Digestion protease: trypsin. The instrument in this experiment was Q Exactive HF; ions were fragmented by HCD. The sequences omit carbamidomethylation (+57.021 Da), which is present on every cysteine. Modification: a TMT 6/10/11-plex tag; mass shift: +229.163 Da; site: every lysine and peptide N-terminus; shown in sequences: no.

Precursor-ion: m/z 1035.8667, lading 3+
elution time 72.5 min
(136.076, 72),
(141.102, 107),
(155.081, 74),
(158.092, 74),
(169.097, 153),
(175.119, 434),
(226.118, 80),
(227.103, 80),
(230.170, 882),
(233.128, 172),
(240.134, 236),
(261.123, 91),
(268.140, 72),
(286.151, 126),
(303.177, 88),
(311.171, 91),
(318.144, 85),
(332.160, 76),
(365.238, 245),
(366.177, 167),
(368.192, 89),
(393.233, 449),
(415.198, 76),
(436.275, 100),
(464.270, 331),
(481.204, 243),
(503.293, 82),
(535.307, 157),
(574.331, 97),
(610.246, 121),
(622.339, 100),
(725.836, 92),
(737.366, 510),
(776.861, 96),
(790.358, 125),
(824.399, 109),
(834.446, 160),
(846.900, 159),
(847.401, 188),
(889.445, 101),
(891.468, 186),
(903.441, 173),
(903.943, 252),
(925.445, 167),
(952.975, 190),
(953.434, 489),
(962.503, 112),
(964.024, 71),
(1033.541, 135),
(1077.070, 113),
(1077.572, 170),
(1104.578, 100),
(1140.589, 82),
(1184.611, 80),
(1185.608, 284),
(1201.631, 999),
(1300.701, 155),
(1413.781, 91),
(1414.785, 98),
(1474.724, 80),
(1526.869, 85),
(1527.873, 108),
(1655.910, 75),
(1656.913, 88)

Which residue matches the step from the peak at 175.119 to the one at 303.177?
Subtraction gives 128.058, which matches the residue mass of glutamine (Q) (128.059).

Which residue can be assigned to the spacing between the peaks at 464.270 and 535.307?
Subtraction gives 71.037, which matches the residue mass of alanine (A) (71.037).

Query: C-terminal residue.
R (arginine).

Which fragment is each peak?
y1 +R 175.119 | y2 +Q 303.177 | y4 +TV 503.293 | y5 +A 574.331 | y7 +PY 834.446 | y8 +G 891.468 | y9 +A 962.503 | y10 +A 1033.541 | y11 +A 1104.578 | y12 +P 1201.631 | y13 +V 1300.701 | y14 +L 1413.781 | y15 +L 1526.869 | y16 +E 1655.910 | y18++ +RD 964.024 | y20++ +PE 1077.070 | b1 +Y 393.233 | b2 +A 464.270 | b3 +A 535.307 | b4 +S 622.339 | b5 +D 737.366 | b6 +S 824.399 | b7 +E 953.434 | b11++ 725.836 | b12++ +E 790.358 | b13++ +L 846.900 | b14++ +L 903.441 | b15++ +V 952.975 | y1-NH3 158.092 | y2-NH3 286.151 | y12-NH3 1184.611 | a1 365.238 | a2 436.275 | a7 925.445 | internal PA-CO 141.102 | internal GP 155.081 | internal PA 169.097 | internal AGP 226.118 | internal EP 227.103 | internal PY-CO 233.128 | internal PAA 240.134 | internal PY 261.123 | internal PAAA 311.171 | internal GPY 318.144 | internal PYA 332.160 | internal PAAAG 368.192 | immonium Y 136.076 | intact tag 230.170 | b13++ isotope 847.401 | b14++ isotope 903.943 | y20++ isotope 1077.572 | y14 isotope 1414.785 | y15 isotope 1527.873 | y16 isotope 1656.913

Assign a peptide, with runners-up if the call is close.
YAASDSEPERDELLVPAAAGPYATVQR (prob. 99%)

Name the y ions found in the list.
y1, y2, y4, y5, y7, y8, y9, y10, y11, y12, y13, y14, y15, y16, y18 and y20.

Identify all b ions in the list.
b1, b2, b3, b4, b5, b6, b7, b11, b12, b13, b14 and b15.

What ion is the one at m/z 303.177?
You are looking at y2 at m/z 303.177, which corresponds to the last 2 residues (QR), charge 1+.